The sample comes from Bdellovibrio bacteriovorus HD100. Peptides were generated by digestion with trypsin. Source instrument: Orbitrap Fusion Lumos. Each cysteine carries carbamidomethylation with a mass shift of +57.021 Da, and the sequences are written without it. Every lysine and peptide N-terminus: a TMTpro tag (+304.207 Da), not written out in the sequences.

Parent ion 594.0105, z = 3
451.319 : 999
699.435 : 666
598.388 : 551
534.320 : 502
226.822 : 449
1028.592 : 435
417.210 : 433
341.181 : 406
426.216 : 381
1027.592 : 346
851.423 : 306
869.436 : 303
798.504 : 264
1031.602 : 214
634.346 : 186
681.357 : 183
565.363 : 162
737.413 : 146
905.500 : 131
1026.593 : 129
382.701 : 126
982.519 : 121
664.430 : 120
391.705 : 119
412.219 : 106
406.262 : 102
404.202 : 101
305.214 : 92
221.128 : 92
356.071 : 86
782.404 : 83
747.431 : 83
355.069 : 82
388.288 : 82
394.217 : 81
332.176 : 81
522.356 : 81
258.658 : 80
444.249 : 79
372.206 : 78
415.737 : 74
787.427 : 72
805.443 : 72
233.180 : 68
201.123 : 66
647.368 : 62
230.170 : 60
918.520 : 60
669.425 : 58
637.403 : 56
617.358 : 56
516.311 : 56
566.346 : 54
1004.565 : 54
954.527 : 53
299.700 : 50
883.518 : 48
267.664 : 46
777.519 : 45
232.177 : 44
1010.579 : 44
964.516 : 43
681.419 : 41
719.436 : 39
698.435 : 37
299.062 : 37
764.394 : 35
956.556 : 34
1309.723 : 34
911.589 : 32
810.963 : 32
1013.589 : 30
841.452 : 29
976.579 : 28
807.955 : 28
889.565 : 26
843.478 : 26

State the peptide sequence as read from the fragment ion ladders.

The neutral mass of the precursor (m/z 594.0105, 3+) is 1779.010 Da.

y series, C-terminal residue first, counted from water plus a proton (19.018):
y1 451.319: +432.301 = K(+304.21)
y2 598.388: +147.069 = F
y3 699.435: +101.047 = T
y4 798.504: +99.069 = V
y5 911.589: +113.085 = L/I
From the end of the y ladder to the whole peptide (MH+): 868.43 = an unread stretch

b series, N-terminal residue first, counted from a proton (1.007):
b1 406.262: +405.255 = T with the terminal +304.21
b2 534.320: +128.058 = Q
b3 681.357: +147.037 = M(+15.99)
b4 782.404: +101.047 = T
b5 869.436: +87.032 = S
b6 982.519: +113.083 = L/I

Match: TQM[Oxidation]TSIVTFK, calculated mass 1779.010 Da. Caveat: nothing in these steps tells L from I.

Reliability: 99%
Annotated peaks:
201.123	int. SI
299.700	y2^2
305.214	intact tag
406.262	b1
451.319	y1
516.311	b2-H2O
534.320	b2
598.388	y2
617.358	b3-CH4SO
681.357	b3
681.419	y3-H2O
699.435	y3
764.394	b4-H2O
782.404	b4
798.504	y4
805.443	b5-CH4SO
851.423	b5-H2O
869.436	b5
911.589	y5
918.520	b6-CH4SO
954.527	a6
964.516	b6-H2O
982.519	b6
Another precursor seems to contribute: NTNITGVIVNK/3 at m/z 594.37, with y2 565.363, b3 634.346, y3 664.430, b4 747.431, y4 777.519, b6 905.500, b7 1004.565